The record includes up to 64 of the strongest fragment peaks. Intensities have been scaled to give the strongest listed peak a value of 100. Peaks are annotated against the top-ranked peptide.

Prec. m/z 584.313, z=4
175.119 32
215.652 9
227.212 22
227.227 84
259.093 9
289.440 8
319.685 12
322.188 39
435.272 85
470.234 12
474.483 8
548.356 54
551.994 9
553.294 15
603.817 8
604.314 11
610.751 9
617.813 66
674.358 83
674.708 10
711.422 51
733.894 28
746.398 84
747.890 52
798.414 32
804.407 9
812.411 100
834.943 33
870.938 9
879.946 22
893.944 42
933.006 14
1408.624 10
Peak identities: 175.119 -> y1, 322.188 -> y2, 435.272 -> y3, 548.356 -> y4, 711.422 -> y5, 834.943 -> y13++, 933.006 -> y15++, 746.398 -> y18+++, 470.234 -> b4, 553.294 -> b10++, 617.813 -> b11++, 674.358 -> b12++, 747.890 -> b13++, 812.411 -> b14++, 893.944 -> b15++
Ranking:
- PTDRPVPARDEIFEYIIFR (firm, 99%)
Modified residues: none
Formula: C108H164N28O30
Calculated mass: 2333.2168 Da
Matched intensity: 71%
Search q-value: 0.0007
Source protein: Zgc:55673 protein (lsm14b, A8E580)
Protein positions: 50-68
Order taken from the database: T2-R4, P5-V6, P7-D10

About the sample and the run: Source organism: Danio rerio. Cleaved with trypsin. Tandem mass spectra were obtained by HCD.